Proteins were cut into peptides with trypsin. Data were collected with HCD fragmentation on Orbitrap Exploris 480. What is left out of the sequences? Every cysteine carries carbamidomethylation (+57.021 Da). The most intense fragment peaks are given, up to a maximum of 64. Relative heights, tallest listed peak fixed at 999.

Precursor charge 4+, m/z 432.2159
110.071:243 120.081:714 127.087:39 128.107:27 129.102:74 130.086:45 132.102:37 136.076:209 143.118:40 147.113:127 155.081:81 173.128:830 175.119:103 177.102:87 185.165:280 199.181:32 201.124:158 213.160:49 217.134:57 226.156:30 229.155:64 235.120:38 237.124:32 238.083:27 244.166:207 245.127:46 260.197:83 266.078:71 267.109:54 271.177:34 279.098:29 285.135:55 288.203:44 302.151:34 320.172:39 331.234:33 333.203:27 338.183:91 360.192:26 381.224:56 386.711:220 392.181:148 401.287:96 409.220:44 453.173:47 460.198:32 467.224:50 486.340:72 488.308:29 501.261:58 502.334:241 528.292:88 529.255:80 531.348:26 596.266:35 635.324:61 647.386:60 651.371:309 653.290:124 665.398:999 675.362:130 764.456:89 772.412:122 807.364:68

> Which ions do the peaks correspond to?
[(147.113, "y1"), (244.166, "y2"), (381.224, "y3"), (528.292, "y4"), (675.362, "y5"), (772.412, "y6"), (386.711, "y6²⁺"), (201.124, "b2"), (338.183, "b3"), (467.224, "b4"), (596.266, "b5"), (653.290, "b6"), (807.364, "b8"), (129.102, "y1-H2O"), (130.086, "y1-NH3"), (226.156, "y2-H2O"), (320.172, "b3-H2O"), (173.128, "a2"), (127.087, "int. GP-CO"), (155.081, "int. GP"), (217.134, "int. FP-CO"), (235.120, "int. HP"), (245.127, "int. FP"), (267.109, "int. HE"), (285.135, "int. FH"), (302.151, "int. PGF"), (453.173, "int. HEEG"), (529.255, "int. PFFH"), (110.071, "H immonium"), (120.081, "F immonium")]

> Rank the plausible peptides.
{"SIHEEGPGFPFFHPK": "confident, 99%"}

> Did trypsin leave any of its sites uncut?
No site was missed.

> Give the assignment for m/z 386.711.
For m/z 386.711, the assignment is y6²⁺: the last 6 residues (PFFHPK), charge 2+.

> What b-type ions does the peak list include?
b2, b3, b4, b5, b6 and b8.